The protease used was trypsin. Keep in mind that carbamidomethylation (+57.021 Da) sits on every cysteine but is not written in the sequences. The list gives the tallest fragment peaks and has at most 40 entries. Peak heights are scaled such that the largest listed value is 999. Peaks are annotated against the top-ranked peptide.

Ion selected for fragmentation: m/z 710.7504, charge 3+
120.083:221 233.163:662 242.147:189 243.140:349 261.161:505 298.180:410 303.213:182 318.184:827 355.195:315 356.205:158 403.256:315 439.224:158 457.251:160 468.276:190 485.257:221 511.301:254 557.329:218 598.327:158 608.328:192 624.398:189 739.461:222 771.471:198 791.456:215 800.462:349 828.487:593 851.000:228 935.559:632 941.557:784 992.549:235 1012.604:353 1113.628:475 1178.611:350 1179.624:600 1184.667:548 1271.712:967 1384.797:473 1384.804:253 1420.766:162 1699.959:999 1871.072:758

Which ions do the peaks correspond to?
y2 (303.21) | y4 (511.30) | y5 (624.40) | y6 (771.47) | y7 (828.49) | y8 (941.56) | y9 (1012.60) | y10^2+ (557.33) | y11 (1184.67) | y12 (1271.71) | y13 (1384.80) | y16 (1699.96) | y18^2+ (935.56) | b2 (261.16) | b3 (318.18) | y15-NH3^2+ (791.46) | a2 (233.16) | imm F (120.08)

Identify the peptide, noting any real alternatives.
LFGLTTILSATALGFLAHKR
Conf.: almost certain, 99%

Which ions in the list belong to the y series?
y2, y4, y5, y6, y7, y8, y9, y10, y11, y12, y13, y16 and y18.

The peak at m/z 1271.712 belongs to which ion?
m/z 1271.712 is due to y12, that is, the last 12 residues (SATALGFLAHKR), charge 1+.

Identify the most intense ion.
Assignment for m/z 1699.959: y16, i.e. the last 16 residues (TTILSATALGFLAHKR), charge 1+.